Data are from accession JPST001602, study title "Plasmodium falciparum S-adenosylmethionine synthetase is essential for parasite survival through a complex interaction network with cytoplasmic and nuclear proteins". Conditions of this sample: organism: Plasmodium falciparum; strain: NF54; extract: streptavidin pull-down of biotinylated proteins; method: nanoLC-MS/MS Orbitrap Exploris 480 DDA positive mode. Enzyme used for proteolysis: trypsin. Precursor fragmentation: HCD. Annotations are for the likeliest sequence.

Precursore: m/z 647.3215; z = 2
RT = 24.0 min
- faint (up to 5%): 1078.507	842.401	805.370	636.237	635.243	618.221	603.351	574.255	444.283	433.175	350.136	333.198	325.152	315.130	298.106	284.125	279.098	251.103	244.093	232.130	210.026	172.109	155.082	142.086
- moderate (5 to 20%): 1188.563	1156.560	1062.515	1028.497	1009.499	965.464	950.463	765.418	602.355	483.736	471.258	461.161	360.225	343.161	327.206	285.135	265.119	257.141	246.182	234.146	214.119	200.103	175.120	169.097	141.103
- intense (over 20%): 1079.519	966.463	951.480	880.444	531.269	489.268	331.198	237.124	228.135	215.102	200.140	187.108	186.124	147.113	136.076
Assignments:
147.11: y1
246.18: y2
360.23: y3
489.27: y4
602.36: y5
765.42: y6
880.44: y7
951.48: y8
215.10: b2
343.16: b3
805.37: b7
471.26: y4-H2O
1062.52: y9-NH3
531.27: y9-H2O^2
325.15: b3-H2O
187.11: a2
172.11: int. QA-CO
186.12: int. NV-CO
200.10: int. QA
200.14: int. VQ-CO
214.12: int. NV
228.14: int. VQ
244.09: int. EN
251.10: int. DY-CO
279.10: int. DY
315.13: int. QAD
350.14: int. ADY
136.08: immonium Y
Candidate peptides:
#1 DVQADYIENVK [0.99]
PTMs: none | Molecular formula: C56H88N14O21 | Theoretical neutral mass: 1292.6248 Da | Explained intensity: 63% | Cleavages seen: 9 of 10 | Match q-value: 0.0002 | Measured neutral mass: 1292.628 Da | Order taken from the database: D1-V2